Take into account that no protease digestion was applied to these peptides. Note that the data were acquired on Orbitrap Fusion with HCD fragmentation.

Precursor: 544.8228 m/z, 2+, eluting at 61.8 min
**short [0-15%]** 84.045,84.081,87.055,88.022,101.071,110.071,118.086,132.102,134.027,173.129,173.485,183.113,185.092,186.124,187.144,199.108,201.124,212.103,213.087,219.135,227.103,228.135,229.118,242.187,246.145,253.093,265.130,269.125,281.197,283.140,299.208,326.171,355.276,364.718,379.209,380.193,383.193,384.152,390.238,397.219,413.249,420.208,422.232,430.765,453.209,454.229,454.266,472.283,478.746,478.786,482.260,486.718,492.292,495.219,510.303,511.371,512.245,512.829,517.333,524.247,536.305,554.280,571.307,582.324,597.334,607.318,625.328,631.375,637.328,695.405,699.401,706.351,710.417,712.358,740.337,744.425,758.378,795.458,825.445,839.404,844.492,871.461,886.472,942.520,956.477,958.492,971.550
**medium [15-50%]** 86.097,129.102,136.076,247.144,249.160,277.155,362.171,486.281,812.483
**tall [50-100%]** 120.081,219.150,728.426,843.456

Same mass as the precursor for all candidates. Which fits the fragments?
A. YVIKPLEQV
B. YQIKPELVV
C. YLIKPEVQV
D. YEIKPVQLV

YLIKPEVQV, listed as C.

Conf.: almost certain
Peak labels:
| m/z | ion |
|---|---|
| 118.086 | y1+ +V |
| 246.145 | y2+ +Q |
| 571.307 | y5+ +PEV |
| 699.401 | y6+ +K |
| 812.483 | y7+ +I |
| 277.155 | b2+ +YL |
| 390.238 | b3+ +I |
| 744.425 | b6+ +KPE |
| 971.550 | b8+ +VQ |
| 486.281 | b8++ |
| 228.135 | y2-H2O+ |
| 229.118 | y2-NH3+ |
| 554.280 | y5-NH3+ |
| 795.458 | y7-NH3+ |
| 413.249 | b7-H2O++ |
| 249.160 | a2+ |
| 536.305 | p-NH3++ |
| 326.171 | int. PEV |
| 454.229 | int. PEVQ |
| 454.266 | int. KPEV |
| 84.045 | imm(E-H2O) |
| 84.081 | imm(K-NH3) |
| 86.097 | imm(L/I) |
| 101.071 | imm(Q) |
| 136.076 | imm(Y) |
Likely also present: FVDPNGKISL, 2+, precursor 545.30. Ions: y1+ 132.102, y2+ 219.135, b2+ 247.144, b3+ 362.171, y5+ 517.333, y6+ 631.375, y7+ 728.426, b7+ 758.378, y8+ 843.456, b8+ 871.461, y9+ 942.520, b9+ 958.492